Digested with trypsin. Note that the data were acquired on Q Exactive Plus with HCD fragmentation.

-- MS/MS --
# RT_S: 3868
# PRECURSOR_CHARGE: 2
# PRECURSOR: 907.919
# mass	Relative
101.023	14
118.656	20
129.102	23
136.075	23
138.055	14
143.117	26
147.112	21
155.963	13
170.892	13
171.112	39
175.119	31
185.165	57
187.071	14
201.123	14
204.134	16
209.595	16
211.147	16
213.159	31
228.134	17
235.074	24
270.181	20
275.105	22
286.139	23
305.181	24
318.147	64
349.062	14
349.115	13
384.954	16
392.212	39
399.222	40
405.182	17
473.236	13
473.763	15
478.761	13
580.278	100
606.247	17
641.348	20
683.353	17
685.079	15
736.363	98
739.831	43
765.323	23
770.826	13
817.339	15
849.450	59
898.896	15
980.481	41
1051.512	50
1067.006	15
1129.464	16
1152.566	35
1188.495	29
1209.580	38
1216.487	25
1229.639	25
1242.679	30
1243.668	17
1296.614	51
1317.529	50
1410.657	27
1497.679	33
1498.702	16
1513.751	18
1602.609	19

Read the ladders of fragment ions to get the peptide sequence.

Precursor m/z 907.919 at 2+ works out to 1813.823 Da neutral mass.

y ions: C-terminus first, starting mass water plus a proton (19.018):
y1 147.112: +128.094 = K
y2 204.134: +57.022 = G
y3 305.181: +101.047 = T
y4 392.212: +87.031 = S
y6 580.278: +188.066 = perhaps G + M, or S + T (order unknown)
y(n) 736.363: +156.085 = perhaps R, or G + V (order unknown)
y(n) 849.450: +113.087 = L/I
y(n) 980.481: +131.031 = M
y(n) 1051.512: +71.031 = A
y(n) 1152.566: +101.054 = T
y(n) 1209.580: +57.014 = G
y(n) 1296.614: +87.034 = S
y(n) 1410.657: +114.043 = N
y(n) 1497.679: +87.022 = S
MH+ exceeds the last y ion by 317.15, corresponding to residues left unassigned

b ions, from the N-terminus, starting at a proton (1.007):
b2 171.112: +170.105 = perhaps A + V, or G + L/I (order unknown)
b3 318.147: +147.035 = M(+15.99)
b4 405.182: +87.035 = S
b6 606.247: +201.065 = perhaps N + S (order unknown)

Reading, N- to C-terminus: {170.105}M[+15.9949]SNSGTAML{156.085}{188.066}STGK (unresolved stretches are given as masses). I and L are not distinguished.

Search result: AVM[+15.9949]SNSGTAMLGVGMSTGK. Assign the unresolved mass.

Gap 170.105 -> AV (170.106)
Gap 156.085 -> GV (156.090)
Gap 188.066 -> GM (188.062)
Peptide mass: 1813.837 Da (calculated).

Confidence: probable
Fragment assignments: y1 (147.112), y2 (204.134), y3 (305.181), y4 (392.212), y6 (580.278), y8 (736.363), y9 (849.450), y10 (980.481), y11 (1051.512), y12 (1152.566), y13 (1209.580), y14 (1296.614), y15 (1410.657), y16 (1497.679), b2 (171.112), b3 (318.147), b4 (405.182), b6 (606.247), y1-18 (129.102), b9-18 (817.339), a2 (143.117), internal M[+15.9949]S (235.074), internal LGV (270.181), internal M[+15.9949]SN (349.115)